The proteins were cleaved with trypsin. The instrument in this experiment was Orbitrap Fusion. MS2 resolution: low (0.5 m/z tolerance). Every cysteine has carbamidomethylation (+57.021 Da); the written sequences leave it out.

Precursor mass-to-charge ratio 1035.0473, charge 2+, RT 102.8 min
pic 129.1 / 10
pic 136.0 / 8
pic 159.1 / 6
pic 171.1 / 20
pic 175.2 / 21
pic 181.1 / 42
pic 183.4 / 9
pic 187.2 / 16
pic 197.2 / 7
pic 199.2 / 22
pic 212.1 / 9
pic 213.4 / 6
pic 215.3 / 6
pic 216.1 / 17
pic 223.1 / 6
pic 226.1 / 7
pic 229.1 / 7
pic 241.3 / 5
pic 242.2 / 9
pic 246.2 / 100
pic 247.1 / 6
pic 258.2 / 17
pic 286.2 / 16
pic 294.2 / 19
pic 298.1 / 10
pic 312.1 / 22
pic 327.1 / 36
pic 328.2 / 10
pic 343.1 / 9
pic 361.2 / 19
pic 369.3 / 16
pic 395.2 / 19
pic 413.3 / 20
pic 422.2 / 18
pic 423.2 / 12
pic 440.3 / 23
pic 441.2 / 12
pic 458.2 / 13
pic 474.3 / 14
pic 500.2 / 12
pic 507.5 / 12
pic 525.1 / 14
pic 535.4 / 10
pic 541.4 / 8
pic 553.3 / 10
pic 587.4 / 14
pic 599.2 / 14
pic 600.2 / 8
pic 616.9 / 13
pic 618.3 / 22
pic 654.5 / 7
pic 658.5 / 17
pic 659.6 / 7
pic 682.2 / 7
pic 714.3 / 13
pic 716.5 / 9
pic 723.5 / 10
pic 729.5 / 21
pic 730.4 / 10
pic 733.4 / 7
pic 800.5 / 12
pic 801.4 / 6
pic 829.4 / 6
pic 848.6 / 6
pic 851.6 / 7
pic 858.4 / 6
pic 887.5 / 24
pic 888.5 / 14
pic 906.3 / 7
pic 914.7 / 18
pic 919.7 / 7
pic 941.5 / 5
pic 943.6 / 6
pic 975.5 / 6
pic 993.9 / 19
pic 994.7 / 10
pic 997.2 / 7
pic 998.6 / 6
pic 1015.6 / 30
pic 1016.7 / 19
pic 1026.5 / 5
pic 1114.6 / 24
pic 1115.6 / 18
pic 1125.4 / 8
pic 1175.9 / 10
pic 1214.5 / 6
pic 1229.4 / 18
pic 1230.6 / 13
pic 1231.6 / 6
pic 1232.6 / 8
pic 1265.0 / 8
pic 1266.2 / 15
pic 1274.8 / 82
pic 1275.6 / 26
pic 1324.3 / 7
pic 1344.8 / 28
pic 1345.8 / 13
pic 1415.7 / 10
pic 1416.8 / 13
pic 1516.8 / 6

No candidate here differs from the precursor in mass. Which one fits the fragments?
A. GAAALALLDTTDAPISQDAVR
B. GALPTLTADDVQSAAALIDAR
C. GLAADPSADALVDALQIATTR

Answer: B
Matching the b and y ions to the spectrum gives 3 for A, 21 for B and 6 for C.

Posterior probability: 0.99
Peak assignments: 129.1 b(2), 175.2 y(1), 229.1 y(2)-NH3, 242.2 b(3), 246.2 y(2), 343.1 y(3)-H2O, 361.2 y(3), 422.2 b(5)-H2O, 440.3 b(5), 474.3 y(4), 535.4 b(6)-H2O, 553.3 b(6), 587.4 y(5), 654.5 b(7), 658.5 y(6), 659.6 y(6)+i, 729.5 y(7), 730.4 y(7)+i, 800.5 y(8), 801.4 y(8)+i, 887.5 y(9), 888.5 y(9)+i, 914.7 y(18)^2, 998.6 y(10)-NH3, 1015.6 y(10), 1016.7 y(10)+i, 1114.6 y(11), 1115.6 y(11)+i, 1344.8 y(13), 1345.8 y(13)+i, 1415.7 y(14), 1516.8 y(15)